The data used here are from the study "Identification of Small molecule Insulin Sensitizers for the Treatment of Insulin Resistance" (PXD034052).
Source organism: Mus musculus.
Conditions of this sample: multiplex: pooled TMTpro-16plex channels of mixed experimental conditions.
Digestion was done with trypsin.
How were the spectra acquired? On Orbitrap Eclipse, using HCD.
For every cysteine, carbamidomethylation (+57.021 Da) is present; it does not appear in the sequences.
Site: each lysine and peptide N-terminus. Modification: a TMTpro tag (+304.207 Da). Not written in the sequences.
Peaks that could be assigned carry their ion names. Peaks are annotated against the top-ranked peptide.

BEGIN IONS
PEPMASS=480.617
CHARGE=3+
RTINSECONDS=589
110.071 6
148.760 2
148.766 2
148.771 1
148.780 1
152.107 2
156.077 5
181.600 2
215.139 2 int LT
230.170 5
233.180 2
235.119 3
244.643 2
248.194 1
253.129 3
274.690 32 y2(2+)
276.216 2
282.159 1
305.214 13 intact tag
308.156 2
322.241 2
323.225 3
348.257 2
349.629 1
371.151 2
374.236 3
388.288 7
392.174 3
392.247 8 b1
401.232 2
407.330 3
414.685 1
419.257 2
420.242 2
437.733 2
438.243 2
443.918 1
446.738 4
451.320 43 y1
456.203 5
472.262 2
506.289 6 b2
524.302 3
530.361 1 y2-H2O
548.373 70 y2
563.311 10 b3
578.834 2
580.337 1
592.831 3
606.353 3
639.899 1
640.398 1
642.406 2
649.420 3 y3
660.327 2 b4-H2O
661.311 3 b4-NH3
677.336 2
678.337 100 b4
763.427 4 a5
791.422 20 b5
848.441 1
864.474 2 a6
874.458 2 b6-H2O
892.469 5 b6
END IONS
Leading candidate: SNGDLTPK (near certain)
Elemental formula: C50[13C]14H108N12[15N]4O20; Share of listed intensity explained: 74%; Cleavages seen: 7 of 7; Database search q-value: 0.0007; Source protein: MARCKS-related protein (Marcksl1, P28667); Order not fixed by the main ion series: none